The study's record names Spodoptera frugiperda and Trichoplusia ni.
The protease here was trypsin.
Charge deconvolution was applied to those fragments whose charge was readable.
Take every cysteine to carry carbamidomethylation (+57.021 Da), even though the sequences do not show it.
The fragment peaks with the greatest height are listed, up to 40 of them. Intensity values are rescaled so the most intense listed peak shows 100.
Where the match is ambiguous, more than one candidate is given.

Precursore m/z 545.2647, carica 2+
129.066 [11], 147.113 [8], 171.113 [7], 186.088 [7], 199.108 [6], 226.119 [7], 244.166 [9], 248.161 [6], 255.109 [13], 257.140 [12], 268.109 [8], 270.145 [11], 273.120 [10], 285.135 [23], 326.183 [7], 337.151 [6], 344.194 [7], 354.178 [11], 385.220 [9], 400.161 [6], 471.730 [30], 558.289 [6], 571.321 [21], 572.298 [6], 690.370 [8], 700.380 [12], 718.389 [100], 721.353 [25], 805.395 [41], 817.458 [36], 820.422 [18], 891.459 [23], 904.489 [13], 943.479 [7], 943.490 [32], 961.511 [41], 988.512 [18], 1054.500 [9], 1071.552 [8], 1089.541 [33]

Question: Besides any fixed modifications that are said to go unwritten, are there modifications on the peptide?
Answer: Nope.

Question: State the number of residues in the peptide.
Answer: Its length is 9 residues.

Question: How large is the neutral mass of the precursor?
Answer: Multiplying (m/z − 1.00728) by 2 gives a neutral mass of 1088.515 Da.

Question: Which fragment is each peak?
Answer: {"y(1) +K": 147.113, "y(6)": 690.370, "y(7) +D": 805.395, "y(8)^2+ +H": 471.730, "b(2) +FH": 285.135, "b(3) +D": 400.161, "a(2)": 257.140}

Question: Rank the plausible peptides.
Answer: FHDLTEAEK, probability 0.99

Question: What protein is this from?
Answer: SFRICE_005945 (SFRICE_005945, A0A2H1VCB6, Spodoptera frugiperda), residues 43 to 51; it is shared, with other genes numbering 2.